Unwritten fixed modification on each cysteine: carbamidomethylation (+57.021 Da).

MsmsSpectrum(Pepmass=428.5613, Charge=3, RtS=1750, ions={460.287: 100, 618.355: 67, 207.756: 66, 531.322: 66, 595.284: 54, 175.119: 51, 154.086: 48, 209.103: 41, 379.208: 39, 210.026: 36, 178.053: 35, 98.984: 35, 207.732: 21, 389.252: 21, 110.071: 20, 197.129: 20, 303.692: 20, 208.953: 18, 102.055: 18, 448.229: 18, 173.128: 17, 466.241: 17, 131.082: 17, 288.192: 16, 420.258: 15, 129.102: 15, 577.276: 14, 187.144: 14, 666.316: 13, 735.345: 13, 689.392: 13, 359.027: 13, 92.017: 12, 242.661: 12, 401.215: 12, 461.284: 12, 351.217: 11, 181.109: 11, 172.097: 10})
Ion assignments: 460.287 is y4 | 618.355 is y6 | 531.322 is y5 | 595.284 is b6 | 175.119 is y1 | 209.103 is b2 | 379.208 is b4 | 389.252 is y3 | 110.071 is imm H | 102.055 is imm E | 448.229 is b5-H2O | 466.241 is b5 | 577.276 is b6-H2O | 666.316 is b7 | 735.345 is b8-H2O | 689.392 is y7 | 401.215 is y8-NH3++ | 181.109 is a2
Proposed sequence: HAGISEASAATIR (firm, 99%)
Mods: none
Elemental formula: C53H90N18O19
Calculated monoisotopic mass: 1282.6630 Da
Matched intensity: 56%
Bonds covered: 9 of 12
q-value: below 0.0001
Organism: Amycolatopsis mediterranei
Precursor neutral mass: 1282.662 Da
Stretches of unproven order: H1-A2, G3-I4, T11-I12

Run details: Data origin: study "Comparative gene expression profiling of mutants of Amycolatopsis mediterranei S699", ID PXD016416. The sample was taken from Amycolatopsis mediterranei S699. The sample: material: cells. Enzyme: trypsin. Acquired on Q Exactive.